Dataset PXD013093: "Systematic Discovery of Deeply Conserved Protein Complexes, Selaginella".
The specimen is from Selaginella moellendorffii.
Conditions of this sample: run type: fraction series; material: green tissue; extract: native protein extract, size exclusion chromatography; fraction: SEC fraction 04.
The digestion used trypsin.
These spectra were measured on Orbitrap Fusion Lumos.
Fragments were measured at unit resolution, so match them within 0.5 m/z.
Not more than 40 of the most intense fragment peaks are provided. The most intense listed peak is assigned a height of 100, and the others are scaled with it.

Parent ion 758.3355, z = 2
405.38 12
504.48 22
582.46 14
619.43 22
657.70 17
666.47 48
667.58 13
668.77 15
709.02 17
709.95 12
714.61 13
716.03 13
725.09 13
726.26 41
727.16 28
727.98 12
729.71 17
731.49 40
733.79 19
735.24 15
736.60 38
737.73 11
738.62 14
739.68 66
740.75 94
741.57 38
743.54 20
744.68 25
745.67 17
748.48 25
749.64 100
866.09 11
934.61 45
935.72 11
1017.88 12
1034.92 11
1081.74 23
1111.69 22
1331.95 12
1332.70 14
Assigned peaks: y4 at 405.38; y5 at 504.48; b5 at 582.46; y6 at 619.43; y12²⁺ at 666.47; y7-NH3 at 731.49; y7 at 748.48; precursor-H2O²⁺ at 749.64; y9 at 934.61; y9 13C at 935.72; y10 at 1081.74; b10 at 1111.69
Best candidate: LASYM[+15.9949]GEEDVSNGK - near certain
Mods: oxidation on M5; Precursor mass error: +0.4 ppm; Matched intensity: 38%; Backbone bonds with an ion: 7 of 13; From protein: Malic enzyme (SELMODRAFT_176472, D8S353); Taxon: Selaginella moellendorffii